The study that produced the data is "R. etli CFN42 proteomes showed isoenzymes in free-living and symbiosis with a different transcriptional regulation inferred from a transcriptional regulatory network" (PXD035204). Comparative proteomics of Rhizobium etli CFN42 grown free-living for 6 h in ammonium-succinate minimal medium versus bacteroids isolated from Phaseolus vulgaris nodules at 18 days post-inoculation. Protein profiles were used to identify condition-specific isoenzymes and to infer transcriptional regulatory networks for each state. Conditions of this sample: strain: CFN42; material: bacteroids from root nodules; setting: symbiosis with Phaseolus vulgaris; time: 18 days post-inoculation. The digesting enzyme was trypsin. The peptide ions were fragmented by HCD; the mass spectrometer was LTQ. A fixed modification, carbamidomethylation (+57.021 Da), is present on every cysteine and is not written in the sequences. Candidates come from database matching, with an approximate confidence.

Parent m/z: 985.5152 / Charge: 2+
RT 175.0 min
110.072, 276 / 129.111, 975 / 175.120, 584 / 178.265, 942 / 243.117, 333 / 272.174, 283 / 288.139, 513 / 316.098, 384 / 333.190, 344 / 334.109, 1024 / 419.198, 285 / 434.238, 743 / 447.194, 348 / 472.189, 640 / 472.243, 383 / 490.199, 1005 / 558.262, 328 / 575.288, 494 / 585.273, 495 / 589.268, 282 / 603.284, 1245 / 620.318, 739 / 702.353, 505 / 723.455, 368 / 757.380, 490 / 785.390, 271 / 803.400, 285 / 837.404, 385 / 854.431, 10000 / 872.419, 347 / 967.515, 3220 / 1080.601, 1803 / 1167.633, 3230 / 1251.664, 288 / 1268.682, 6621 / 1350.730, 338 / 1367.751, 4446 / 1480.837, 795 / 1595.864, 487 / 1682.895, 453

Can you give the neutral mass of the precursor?
Take the m/z, subtract 1.00728, multiply what remains by 2, and you get 1969.016 Da.

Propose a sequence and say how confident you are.
1. GVMSDIVTSLLPHWTGTR (99%)

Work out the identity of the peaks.
y1	175.120
y3	333.190
y4	434.238
y5	620.318
y6	757.380
y7	854.431
y8	967.515
y9	1080.601
y10	1167.633
y11	1268.682
y12	1367.751
y13	1480.837
y14	1595.864
y15	1682.895
b3	288.139
b5	490.199
b6	603.284
b7	702.353
b8	803.400
y7-NH3	837.404
y11-NH3	1251.664
b5-H2O	472.189
b6-H2O	585.273
b8-H2O	785.390
b9-H2O	872.419
a6	575.288
internal MSD-H2O	316.098
internal MSD	334.109
internal MSDI	447.194
immonium H	110.072

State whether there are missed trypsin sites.
Zero missed sites.